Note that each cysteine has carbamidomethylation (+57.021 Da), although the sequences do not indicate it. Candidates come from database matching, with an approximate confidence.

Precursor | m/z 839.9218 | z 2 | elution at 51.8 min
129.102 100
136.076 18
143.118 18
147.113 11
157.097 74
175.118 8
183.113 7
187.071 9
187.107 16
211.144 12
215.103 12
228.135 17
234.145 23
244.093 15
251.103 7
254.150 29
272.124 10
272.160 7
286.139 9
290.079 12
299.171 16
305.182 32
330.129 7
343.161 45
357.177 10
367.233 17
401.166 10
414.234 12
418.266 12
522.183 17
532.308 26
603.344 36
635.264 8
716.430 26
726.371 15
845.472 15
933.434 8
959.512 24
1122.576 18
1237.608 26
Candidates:
1. GVADVDYNELANIASK	99%
Modifications: none
Molecular formula: C72H115N19O27
Bonds covered: 14 of 15
Species: Homo sapiens
Neutral mass: 1677.829 Da
Residues the ladder does not order: G1-V2
Marked peaks: y1 +K = 147.113; y2 +S = 234.145; y3 +A = 305.182; y4 +I = 418.266; y5 +N = 532.308; y6 +A = 603.344; y7 +L = 716.430; y8 +E = 845.472; y9 +N = 959.512; y10 +Y = 1122.576; y11 +D = 1237.608; b2 +GV = 157.097; b3 +A = 228.135; b4 +D = 343.161; y8-H2O++ = 414.234; a2 = 129.102; int(AD) = 187.071; int(DV-CO) = 187.107; int(DV) = 215.103; int(NE) = 244.093; int(IAS-H2O) = 254.150; int(IAS) = 272.160; int(VAD) = 286.139; int(LAN) = 299.171; int(DVD) = 330.129; int(NEL) = 357.177; int(ADVD) = 401.166; int(DYNE) = 522.183; Y immonium = 136.076

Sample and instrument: The sample under study is from Homo sapiens. Sample details: clinical group: histologically normal; time: adult; material: lung; extract: basic reversed-phase peptide fractionation; method: basic reversed-phase fractionation, LTQ Orbitrap Velos; fraction: 07. The experiment used HCD for fragmentation.